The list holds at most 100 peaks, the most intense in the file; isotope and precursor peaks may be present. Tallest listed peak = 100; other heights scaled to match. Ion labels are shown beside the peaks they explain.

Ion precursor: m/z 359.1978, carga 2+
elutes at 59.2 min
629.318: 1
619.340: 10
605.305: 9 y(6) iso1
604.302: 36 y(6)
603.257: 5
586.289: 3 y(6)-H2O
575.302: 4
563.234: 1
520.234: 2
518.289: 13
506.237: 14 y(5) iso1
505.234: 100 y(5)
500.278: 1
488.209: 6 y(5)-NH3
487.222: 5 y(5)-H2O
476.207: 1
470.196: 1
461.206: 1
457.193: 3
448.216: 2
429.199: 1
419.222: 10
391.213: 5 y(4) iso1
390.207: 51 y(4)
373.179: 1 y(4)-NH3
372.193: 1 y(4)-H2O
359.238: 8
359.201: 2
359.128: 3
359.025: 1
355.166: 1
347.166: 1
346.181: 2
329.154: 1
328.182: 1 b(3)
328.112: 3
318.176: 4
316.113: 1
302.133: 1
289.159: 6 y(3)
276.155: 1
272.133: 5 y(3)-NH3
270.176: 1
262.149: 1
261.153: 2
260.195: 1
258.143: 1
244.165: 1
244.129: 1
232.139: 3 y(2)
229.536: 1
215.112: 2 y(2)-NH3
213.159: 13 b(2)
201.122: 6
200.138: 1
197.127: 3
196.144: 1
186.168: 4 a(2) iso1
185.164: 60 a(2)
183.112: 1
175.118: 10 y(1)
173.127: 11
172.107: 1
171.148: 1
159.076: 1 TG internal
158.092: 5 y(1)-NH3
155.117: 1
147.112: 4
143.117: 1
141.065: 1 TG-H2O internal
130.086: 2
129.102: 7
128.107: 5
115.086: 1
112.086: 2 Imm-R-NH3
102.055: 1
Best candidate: IVDTGGR
Assignment confidence: confident, 99%
Not ruled out: none
Mods: none; Monoisotopic mass: 716.3817 Da; Precursor error: -0.9 ppm; Share of listed intensity explained: 71%; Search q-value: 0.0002; Taxon: Vibrio cholerae; Observed mass: 716.381 Da

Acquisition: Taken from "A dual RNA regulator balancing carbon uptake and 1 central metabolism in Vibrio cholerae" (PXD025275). Species: Vibrio cholerae O1 biovar El Tor str. N16961. Conditions of this sample: material: cell lysate immunoprecipitate; genotype: wild type with SPA-tagged vcdP over-expression plasmid; treatment: anti-FLAG pull-down; medium: LB; time: mid-log phase. Digestion protease: trypsin. Measured on Q Exactive Plus (HCD).